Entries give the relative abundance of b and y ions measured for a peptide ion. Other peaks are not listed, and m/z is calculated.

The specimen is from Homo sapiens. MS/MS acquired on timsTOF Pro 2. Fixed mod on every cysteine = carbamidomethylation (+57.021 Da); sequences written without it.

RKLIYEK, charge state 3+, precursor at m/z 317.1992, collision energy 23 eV
276.155 / 29 [y2]
285.203 / 52 [b2]
439.219 / 71 [y3]
511.371 / 75 [b4]
552.303 / 100 [y4]

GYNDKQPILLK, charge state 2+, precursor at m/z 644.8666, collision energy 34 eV
221.092 / 88 [b2]
260.197 / 100 [y2]
373.281 / 38 [y3]
450.162 / 12 [b4]
583.418 / 25 [y5]
706.315 / 80 [b6]
711.476 / 12 [y6]
803.368 / 25 [b7]
839.571 / 11 [y7]
954.598 / 13 [y8]
1029.536 / 11 [b9]
1068.641 / 43 [y9]
1142.620 / 54 [b10]

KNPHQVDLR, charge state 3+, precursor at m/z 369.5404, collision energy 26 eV
239.132 / 19 [b4^2+]
243.145 / 22 [b2]
288.203 / 85 [y2]
303.161 / 16 [b5^2+]
340.198 / 12 [b3]
352.696 / 15 [b6^2+]
384.212 / 20 [y6^2+]
403.230 / 81 [y3]
432.738 / 19 [y7^2+]
477.257 / 14 [b4]
489.759 / 10 [y8^2+]
502.298 / 57 [y4]
605.315 / 16 [b5]
630.357 / 100 [y5]
767.416 / 13 [y6]

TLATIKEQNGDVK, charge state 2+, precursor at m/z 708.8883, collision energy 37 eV
246.181 / 17 [y2]
286.176 / 66 [b3]
387.224 / 100 [b4]
418.230 / 64 [y4]
500.308 / 72 [b5]
532.273 / 66 [y5]
628.403 / 67 [b6]
660.331 / 77 [y6]
757.445 / 78 [b7]
789.374 / 64 [y7]
917.469 / 16 [y8]
1030.553 / 91 [y9]
1131.600 / 56 [y10]
1171.595 / 80 [b11]
1202.638 / 31 [y11]

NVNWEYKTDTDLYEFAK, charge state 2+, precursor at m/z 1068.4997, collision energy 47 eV
328.162 / 100 [b3]
365.218 / 97 [y3]
494.261 / 18 [y4]
514.241 / 74 [b4]
643.283 / 63 [b5]
657.324 / 36 [y5]
770.408 / 76 [y6]
986.483 / 72 [y8]
1035.489 / 15 [b8]
1202.558 / 35 [y10]
1330.652 / 65 [y11]
1479.675 / 54 [b12]

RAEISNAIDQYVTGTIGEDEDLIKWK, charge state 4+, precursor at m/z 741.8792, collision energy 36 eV
333.192 / 38 [y2]
357.188 / 13 [b3]
371.696 / 50 [b7^2+]
428.238 / 14 [b8^2+]
461.287 / 53 [y3]
466.266 / 67 [y7^2+]
470.272 / 63 [b4]
557.304 / 35 [b5]
574.371 / 15 [y4]
616.812 / 37 [y10^2+]
631.312 / 36 [b11^2+]
671.347 / 59 [b6]
673.354 / 35 [y11^2+]
723.877 / 29 [y12^2+]
742.384 / 86 [b7]
752.388 / 35 [y13^2+]
802.912 / 77 [y14^2+]
852.446 / 100 [y15^2+]
855.468 / 87 [b8]
931.525 / 14 [y7]
933.978 / 85 [y16^2+]
970.495 / 82 [b9]
1046.552 / 40 [y8]
1055.521 / 13 [y18^2+]
1098.554 / 46 [b10]
1112.063 / 18 [y19^2+]
1232.616 / 13 [y10]
1261.617 / 47 [b11]
1345.700 / 13 [y11]
1360.686 / 47 [b12]
1503.769 / 28 [y13]
1604.817 / 68 [y14]

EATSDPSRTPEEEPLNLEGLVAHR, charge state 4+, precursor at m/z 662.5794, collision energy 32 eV
312.178 / 21 [y2]
383.215 / 45 [y3]
482.283 / 10 [y4]
504.194 / 25 [b5]
595.367 / 37 [y5]
609.851 / 36 [y11^2+]
652.389 / 77 [y6]
715.307 / 84 [b13^2+]
781.432 / 23 [y7]
894.516 / 9 [y8]
1008.559 / 100 [y9]
1218.695 / 19 [y11]

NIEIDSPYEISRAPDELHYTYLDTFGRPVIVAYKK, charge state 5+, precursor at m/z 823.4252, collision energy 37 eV
228.134 / 10 [b2]
357.177 / 100 [b3]
438.271 / 94 [y3]
470.261 / 12 [b4]
585.288 / 39 [b5]
608.377 / 30 [y5]
689.914 / 12 [y12^2+]
747.427 / 26 [y13^2+]
885.501 / 36 [y15^2+]
917.582 / 25 [y8]
936.025 / 23 [y16^2+]
1017.557 / 94 [y17^2+]
1142.628 / 37 [y19^2+]
1207.149 / 12 [y20^2+]
1261.595 / 37 [b11]
1488.733 / 46 [b13]

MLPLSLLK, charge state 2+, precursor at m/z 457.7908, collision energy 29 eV
260.197 / 34 [y2]
373.281 / 63 [y3]
460.313 / 85 [y4]
573.397 / 37 [y5]
670.450 / 100 [y6]
783.534 / 86 [y7]

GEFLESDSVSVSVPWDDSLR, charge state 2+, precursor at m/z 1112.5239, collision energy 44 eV
334.140 / 5 [b3]
375.235 / 15 [y3]
447.224 / 18 [b4]
490.262 / 27 [y4]
576.266 / 23 [b5]
605.289 / 6 [y5]
663.298 / 29 [b6]
778.325 / 21 [b7]
791.368 / 14 [y6]
865.357 / 43 [b8]
888.421 / 100 [y7]
964.426 / 18 [b9]
987.489 / 26 [y8]
1051.458 / 5 [b10]
1074.521 / 52 [y9]
1150.526 / 32 [b11]
1173.590 / 30 [y10]
1237.558 / 6 [b12]
1260.622 / 27 [y11]
1336.627 / 6 [b13]
1359.690 / 11 [y12]
1446.722 / 17 [y13]
1561.749 / 13 [y14]
1648.781 / 14 [y15]